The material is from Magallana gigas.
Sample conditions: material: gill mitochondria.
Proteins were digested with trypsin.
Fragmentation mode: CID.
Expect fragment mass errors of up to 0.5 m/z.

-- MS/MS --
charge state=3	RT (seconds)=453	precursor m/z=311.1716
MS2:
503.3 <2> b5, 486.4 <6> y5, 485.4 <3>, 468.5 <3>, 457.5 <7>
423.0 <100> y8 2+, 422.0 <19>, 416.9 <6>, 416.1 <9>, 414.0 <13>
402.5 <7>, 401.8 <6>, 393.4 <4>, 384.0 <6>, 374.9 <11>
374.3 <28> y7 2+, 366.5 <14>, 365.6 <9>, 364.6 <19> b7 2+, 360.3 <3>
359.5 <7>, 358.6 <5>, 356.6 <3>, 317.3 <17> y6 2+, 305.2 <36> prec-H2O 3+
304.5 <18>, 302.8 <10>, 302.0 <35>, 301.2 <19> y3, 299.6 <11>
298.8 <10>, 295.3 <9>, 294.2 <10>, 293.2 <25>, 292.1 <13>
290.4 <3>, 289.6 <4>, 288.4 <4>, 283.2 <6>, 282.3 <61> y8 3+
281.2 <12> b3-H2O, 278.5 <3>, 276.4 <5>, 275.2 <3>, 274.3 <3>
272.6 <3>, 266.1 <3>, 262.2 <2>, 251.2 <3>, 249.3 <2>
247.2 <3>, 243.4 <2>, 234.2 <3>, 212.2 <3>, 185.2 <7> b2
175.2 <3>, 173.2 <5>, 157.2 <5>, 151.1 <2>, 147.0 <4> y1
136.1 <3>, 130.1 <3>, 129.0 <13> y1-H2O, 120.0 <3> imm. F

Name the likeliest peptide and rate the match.
* SPNFGKPGK | 0.99